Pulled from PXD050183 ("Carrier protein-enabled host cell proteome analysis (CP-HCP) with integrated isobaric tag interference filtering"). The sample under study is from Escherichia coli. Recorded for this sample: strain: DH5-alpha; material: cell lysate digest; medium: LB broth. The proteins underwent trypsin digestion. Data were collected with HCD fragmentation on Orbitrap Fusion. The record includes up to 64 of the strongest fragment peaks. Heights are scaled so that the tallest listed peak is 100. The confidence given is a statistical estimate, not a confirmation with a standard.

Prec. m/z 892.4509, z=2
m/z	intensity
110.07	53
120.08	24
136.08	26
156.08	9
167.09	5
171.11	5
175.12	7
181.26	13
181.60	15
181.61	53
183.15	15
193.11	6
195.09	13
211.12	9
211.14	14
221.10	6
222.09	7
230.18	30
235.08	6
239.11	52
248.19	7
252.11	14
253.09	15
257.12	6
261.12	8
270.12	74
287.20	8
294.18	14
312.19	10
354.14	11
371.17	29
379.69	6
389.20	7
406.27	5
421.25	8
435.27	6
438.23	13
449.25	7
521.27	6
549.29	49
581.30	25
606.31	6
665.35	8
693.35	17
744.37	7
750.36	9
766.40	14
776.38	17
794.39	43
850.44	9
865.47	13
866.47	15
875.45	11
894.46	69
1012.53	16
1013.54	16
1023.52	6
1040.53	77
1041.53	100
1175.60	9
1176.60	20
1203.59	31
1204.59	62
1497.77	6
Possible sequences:
* [TMT6plex]-GFDGSTVFYPLTHN - 0.99
Mods: a TMT 6/10/11-plex tag on the N-terminus
Formula: C80[13C]4H119N18[15N]O24
Theoretical neutral mass: 1782.8780 Da
Precursor mass error: +5.2 ppm
Share of listed intensity explained: 66%
Cleavages seen: 9 of 13
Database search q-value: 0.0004
Species: Escherichia coli
Observed mass: 1782.887 Da
Residues the ladder does not order: F2-D3, V7-F8, P10-L11, H13-N14
Annotated peaks: 270.12 [y2]; 371.17 [y3]; 581.30 [y5]; 744.37 [y6]; 287.20 [b1]; 549.29 [b3]; 606.31 [b4]; 693.35 [b5]; 794.39 [b6]; 1040.53 [b8]; 1203.59 [b9]; 252.11 [y2-H2O]; 253.09 [y2-NH3]; 354.14 [y3-NH3]; 776.38 [b6-H2O]; 875.45 [b7-H2O]; 406.27 [a2]; 665.35 [a5]; 766.40 [a6]; 1012.53 [a8]; 1175.60 [a9]; 183.15 [int(PL-CO)]; 211.12 [int(TH-CO)]; 211.14 [int(PL)]; 221.10 [int(TH-H2O)]; 239.11 [int(TH)]; 261.12 [int(YP)]; 294.18 [int(PLT-H2O)]; 312.19 [int(PLT)]; 449.25 [int(PLTH)]; 110.07 [Imm-H]; 120.08 [Imm-F]; 136.08 [Imm-Y]; 1013.54 [a8 M+1]; 1041.53 [b8 M+1]